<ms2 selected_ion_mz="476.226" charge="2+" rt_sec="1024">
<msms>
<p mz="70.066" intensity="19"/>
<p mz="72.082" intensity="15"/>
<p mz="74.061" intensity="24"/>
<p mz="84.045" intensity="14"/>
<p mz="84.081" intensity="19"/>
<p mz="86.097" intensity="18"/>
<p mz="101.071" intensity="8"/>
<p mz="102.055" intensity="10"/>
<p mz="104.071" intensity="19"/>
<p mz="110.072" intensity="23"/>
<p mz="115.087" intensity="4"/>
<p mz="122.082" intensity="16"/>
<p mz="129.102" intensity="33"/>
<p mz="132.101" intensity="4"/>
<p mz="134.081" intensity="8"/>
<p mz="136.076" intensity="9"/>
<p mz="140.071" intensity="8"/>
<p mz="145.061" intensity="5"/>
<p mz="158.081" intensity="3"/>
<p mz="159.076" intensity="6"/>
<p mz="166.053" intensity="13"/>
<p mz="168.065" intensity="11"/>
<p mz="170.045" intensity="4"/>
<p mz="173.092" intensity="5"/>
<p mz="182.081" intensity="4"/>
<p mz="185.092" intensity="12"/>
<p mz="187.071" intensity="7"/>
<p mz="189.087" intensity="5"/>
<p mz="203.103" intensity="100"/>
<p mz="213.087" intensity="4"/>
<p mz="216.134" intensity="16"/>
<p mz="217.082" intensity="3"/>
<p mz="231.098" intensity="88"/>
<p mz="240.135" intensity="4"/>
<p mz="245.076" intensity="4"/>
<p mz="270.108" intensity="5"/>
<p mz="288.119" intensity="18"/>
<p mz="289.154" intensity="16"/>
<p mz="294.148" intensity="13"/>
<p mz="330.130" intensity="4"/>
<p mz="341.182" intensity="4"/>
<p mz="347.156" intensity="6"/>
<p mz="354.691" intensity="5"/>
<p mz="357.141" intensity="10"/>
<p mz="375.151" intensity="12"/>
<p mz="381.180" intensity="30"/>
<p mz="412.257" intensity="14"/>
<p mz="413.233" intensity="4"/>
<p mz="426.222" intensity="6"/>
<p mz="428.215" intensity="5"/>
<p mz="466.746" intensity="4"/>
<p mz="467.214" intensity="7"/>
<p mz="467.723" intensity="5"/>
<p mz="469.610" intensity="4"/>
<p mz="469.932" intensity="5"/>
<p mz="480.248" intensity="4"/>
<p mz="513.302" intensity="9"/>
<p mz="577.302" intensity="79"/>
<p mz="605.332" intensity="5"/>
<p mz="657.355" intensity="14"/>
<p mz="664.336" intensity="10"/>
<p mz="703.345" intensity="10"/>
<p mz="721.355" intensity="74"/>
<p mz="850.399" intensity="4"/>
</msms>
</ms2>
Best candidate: TEGSPVSKM(+15.99), probability 99%
PTMs: oxidation on M9
Chemical formula: C38H66N10O16S
Calculated monoisotopic mass: 950.4379 Da
Share of listed intensity explained: 73%
Bonds covered: 8 of 8
From protein: Protein FAM83D (FAM83D, Q9H4H8)
Organism: Homo sapiens
Precursor neutral mass: 950.437 Da
Fragment ions:
| m/z | ion |
|---|---|
| 203.103 | a2 |
| 231.098 | b2 |
| 577.302 | y5 |
| 721.355 | y7 |
| 381.180 | y3 |
| 74.061 | a1 |
| 70.066 | immonium P |
| 84.081 | immonium K-NH3 |
| 288.119 | b3 |
| 289.154 | y5++ |
| 216.134 | internal SK |
| 72.082 | immonium V |
| 657.355 | y7-CH4SO |
| 412.257 | internal PVSK |
| 84.045 | immonium E-H2O |
| 166.053 | y1 |
| 294.148 | y2 |
| 375.151 | b4 |
| 185.092 | internal SP |
| 703.345 | y7-H2O |
| 102.055 | immonium E |
| 664.336 | y6 |
| 357.141 | b4-H2O |
| 513.302 | y5-CH4SO |
| 187.071 | internal EG |
| 159.076 | internal EG-CO |
| 347.156 | a4 |
| 270.108 | b3-H2O |
| 145.061 | internal GS |
| 341.182 | internal GSPV |
| 480.248 | y4 |
| 850.399 | y8 |
| 213.087 | b2-H2O |

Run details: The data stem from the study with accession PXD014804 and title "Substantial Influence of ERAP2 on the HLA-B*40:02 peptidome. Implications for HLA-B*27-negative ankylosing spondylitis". The sample under study is from Homo sapiens. Sample details: strain: HMy2.C1R transfected with HLA-B*40:02; material: B lymphoblastoid cells; extract: HLA class I-bound peptides (W6/32 immunoaffinity, acid elution). There was no protease digestion in this experiment. Mass spectrometer Q Exactive, fragmentation HCD.